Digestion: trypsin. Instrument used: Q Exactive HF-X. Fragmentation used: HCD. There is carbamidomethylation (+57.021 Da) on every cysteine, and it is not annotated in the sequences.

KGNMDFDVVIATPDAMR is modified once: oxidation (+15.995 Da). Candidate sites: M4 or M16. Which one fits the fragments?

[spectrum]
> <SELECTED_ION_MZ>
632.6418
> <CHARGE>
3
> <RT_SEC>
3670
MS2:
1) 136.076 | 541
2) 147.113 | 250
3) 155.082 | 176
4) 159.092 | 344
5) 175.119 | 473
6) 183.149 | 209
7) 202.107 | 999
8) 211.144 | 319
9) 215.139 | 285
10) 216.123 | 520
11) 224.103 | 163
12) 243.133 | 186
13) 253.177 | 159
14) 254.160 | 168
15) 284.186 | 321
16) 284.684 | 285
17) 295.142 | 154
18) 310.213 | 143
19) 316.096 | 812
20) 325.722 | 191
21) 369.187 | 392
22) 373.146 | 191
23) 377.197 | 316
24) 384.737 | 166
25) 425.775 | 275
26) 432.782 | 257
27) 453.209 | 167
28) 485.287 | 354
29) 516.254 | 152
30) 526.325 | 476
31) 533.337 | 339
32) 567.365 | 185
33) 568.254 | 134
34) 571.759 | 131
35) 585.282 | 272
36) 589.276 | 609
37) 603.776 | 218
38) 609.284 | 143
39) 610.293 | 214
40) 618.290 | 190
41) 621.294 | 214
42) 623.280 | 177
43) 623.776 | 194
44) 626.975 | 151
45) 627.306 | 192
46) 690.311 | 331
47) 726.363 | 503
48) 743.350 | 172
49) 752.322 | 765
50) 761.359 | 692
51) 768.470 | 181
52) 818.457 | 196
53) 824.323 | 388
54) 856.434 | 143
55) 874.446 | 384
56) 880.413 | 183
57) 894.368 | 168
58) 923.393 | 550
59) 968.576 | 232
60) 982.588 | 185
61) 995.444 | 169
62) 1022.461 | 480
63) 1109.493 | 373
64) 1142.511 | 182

Assigned site M4: KGNM[Oxidation]DFDVVIATPDAMR. y5 at 589.276, y7 at 761.359 and b8 at 923.393 can be explained by M4 but not by M16.

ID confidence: 90%
Annotated peaks: 175.119: y1, 224.103: b4^2, 295.142: y5^2, 377.197: y3, 589.276: y5, 743.350: y7-H2O, 761.359: y7, 824.323: b7, 856.434: y8-H2O, 874.446: y8, 923.393: b8, 1022.461: b9